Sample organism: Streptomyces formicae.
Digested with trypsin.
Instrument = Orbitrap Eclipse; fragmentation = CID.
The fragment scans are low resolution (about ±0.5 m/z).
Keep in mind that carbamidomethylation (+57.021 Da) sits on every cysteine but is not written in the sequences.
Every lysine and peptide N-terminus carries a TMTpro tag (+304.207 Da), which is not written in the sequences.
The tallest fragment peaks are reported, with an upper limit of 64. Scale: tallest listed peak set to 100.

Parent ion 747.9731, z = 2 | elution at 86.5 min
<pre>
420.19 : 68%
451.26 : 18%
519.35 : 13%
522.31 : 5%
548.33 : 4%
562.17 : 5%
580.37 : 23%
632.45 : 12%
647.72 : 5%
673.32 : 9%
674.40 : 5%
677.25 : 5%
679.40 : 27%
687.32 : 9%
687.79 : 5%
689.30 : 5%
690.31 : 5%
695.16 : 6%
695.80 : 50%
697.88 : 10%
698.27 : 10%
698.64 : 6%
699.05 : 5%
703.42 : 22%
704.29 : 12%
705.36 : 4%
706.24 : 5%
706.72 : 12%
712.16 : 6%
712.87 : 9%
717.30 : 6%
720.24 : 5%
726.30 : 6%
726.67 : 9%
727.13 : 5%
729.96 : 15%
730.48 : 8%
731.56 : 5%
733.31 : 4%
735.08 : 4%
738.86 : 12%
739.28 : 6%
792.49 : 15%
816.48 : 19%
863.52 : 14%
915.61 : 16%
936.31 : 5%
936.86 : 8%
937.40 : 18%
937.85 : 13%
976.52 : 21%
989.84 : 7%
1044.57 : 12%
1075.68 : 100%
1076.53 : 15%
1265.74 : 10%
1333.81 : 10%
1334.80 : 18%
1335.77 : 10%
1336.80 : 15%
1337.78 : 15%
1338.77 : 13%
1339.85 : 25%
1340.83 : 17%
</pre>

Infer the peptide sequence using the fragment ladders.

The precursor ion (m/z 747.9731, charge 2+) has a neutral mass of 1493.932 Da.

Take water plus a proton (19.018) as the start and read the y series from the C-terminus:
y1 451.26: +432.24 = K(+304.21)
y2 580.37: +129.11 = E
y3 679.40: +99.03 = V
y4 792.49: +113.09 = L/I
y5 863.52: +71.03 = A
y6 976.52: +113.00 = L/I
y7 1075.68: +99.16 = V
Gap between the last y ion and the whole peptide (MH+): 419.26 = D with the terminal +304.21

The b series goes from the N-terminus, and its starting value is a proton (1.007):
b1 420.19: +419.18 = D with the terminal +304.21
b2 519.35: +99.16 = V
b3 632.45: +113.10 = L/I
b4 703.42: +70.97 = A
b5 816.48: +113.06 = L/I
b6 915.61: +99.13 = V
b7 1044.57: +128.96 = E
Final b -> MH+ less water: 432.36 = K(+304.21)

With a calculated mass of 1493.931 Da, DVLAIVEK is the matched peptide. Note that the steps do not separate L from I.

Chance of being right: 99%
Fragment ions: 420.19 b1 | 451.26 y1 | 519.35 b2 | 580.37 y2 | 632.45 b3 | 679.40 y3 | 703.42 b4 | 704.29 b4 isotope | 738.86 parent-H2O++ | 792.49 y4 | 816.48 b5 | 863.52 y5 | 915.61 b6 | 976.52 y6 | 1044.57 b7 | 1075.68 y7 | 1076.53 y7 isotope